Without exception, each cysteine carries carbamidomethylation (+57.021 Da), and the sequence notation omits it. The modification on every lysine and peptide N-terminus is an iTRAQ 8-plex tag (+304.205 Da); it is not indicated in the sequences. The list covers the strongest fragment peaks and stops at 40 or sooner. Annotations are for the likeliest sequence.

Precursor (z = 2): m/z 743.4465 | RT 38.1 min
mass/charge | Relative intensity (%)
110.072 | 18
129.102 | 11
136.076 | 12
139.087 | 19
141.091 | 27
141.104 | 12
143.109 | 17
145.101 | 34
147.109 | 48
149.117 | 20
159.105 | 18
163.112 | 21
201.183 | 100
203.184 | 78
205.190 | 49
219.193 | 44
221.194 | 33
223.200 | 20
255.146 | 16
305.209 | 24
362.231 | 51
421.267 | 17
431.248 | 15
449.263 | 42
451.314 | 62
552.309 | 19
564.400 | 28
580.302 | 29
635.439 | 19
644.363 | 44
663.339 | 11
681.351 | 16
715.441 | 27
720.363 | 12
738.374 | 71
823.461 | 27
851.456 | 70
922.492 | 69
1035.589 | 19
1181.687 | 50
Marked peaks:
305.21,whole tag
362.23,b1
421.27,a2
431.25,b2-H2O
449.26,b2
451.31,y1
552.31,a3
564.40,y2
580.30,b3
635.44,y3
663.34,b4-H2O
681.35,b4
720.36,b5-H2O
738.37,b5
823.46,a6
851.46,b6
922.49,b7
1035.59,b8
Peptide candidates:
1. GSMTGLALK: 0.99
PTMs: only the fixed ones; Elemental formula: C51[13C]14H116N16[15N]2O18S; Calculated monoisotopic mass: 1484.8846 Da; Matched intensity: 46%; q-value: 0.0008; Species: Capra hircus; Neutral mass: 1484.878 Da

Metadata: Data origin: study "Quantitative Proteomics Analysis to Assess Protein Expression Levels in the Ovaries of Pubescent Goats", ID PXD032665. Organism(s): Capra hircus. Conditions of this sample: strain: Anhui white goat; material: ovary; itraq mix: prepubertal and pubertal ovaries. Digestion protease: trypsin. These spectra were measured on Q Exactive HF.